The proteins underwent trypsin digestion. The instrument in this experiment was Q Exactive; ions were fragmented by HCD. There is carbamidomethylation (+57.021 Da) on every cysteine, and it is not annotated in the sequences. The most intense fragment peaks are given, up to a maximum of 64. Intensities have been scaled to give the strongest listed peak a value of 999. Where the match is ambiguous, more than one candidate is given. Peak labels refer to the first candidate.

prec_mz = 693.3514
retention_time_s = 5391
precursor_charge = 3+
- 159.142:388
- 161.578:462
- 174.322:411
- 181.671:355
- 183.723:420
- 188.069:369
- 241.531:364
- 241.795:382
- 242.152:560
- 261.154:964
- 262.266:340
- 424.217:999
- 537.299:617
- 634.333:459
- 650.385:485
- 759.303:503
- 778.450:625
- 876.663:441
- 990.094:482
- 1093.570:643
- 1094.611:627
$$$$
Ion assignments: y2 +NK = 261.154 | y3 +Y = 424.217 | y4 +I = 537.299 | y5 +L = 650.385 | y6 +Q = 778.450 | y9 +SDL = 1093.570
ID: NATDNAGDLISDLQLIYNK - 0.90
Chemical formula: C89H144N24O33 | Mass error: -0.2 ppm | Share of listed intensity explained: 40% | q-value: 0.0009 | Observed mass: 2077.032 Da | Order not shown by the fragments: N1-I10, S11-L13, N18-K19